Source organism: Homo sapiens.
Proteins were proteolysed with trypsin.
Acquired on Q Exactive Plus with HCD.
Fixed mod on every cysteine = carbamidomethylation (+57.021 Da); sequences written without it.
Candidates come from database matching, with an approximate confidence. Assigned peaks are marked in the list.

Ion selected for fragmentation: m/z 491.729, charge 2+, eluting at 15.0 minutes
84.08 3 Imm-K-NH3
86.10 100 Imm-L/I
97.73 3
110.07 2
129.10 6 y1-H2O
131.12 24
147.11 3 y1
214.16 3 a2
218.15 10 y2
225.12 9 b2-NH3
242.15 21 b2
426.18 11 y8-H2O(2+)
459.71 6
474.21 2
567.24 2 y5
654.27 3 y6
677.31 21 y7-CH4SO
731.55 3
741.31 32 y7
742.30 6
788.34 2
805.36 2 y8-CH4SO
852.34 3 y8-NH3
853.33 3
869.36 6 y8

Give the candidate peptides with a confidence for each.
IQSSSM(+15.99)DAK
Estimated probability: 99%
Lower-ranked matches: none close